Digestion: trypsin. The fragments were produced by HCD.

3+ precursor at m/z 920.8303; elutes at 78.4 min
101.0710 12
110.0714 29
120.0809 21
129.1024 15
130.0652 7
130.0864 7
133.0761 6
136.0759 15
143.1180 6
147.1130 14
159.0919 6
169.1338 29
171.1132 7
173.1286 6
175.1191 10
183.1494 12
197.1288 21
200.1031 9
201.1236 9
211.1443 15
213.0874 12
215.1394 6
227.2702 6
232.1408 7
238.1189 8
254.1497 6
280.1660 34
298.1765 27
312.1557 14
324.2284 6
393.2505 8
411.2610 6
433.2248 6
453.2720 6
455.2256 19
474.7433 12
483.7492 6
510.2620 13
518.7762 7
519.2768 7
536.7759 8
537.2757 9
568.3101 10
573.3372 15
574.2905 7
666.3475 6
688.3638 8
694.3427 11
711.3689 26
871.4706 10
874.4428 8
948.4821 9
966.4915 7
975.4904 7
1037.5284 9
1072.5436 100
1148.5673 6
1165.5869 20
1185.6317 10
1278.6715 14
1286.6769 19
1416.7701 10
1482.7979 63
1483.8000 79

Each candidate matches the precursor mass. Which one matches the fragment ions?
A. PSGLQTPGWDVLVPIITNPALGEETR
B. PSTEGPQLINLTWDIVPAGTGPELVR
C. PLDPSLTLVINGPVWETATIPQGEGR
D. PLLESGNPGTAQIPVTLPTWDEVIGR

Option D: PLLESGNPGTAQIPVTLPTWDEVIGR. The number of matched b and y ions is 1 for A, 2 for B, 4 for C and 19 for D.

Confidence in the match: 0.99
Ion assignments: 175.1191 is y1, 232.1408 is y2, 573.3372 is y5, 688.3638 is y6, 874.4428 is y7, 975.4904 is y8, 1072.5436 is y9, 536.7759 is y9++, 1185.6317 is y10, 1286.6769 is y11, 1482.7979 is y13, 211.1443 is b2, 324.2284 is b3, 453.2720 is b4, 711.3689 is b7, 966.4915 is b10, 1037.5284 is b11, 1165.5869 is b12, 1278.6715 is b13, 694.3427 is b7-NH3, 948.4821 is b10-H2O, 1148.5673 is b12-NH3, 183.1494 is a2, 143.1180 is IG-CO internal, 169.1338 is PV-CO internal, 171.1132 is IG internal, 173.1286 is VT-CO internal, 197.1288 is PV internal, 200.1031 is AQ internal, 201.1236 is VT internal, 215.1394 is TL internal, 280.1660 is PVT-H2O internal, 298.1765 is PVT internal, 411.2610 is IPVT internal, 455.2256 is PGTAQ internal, 568.3101 is PGTAQI internal, 101.0710 is imm Q, 159.0919 is imm W, 537.2757 is y9++ isotope, 1483.8000 is y13 isotope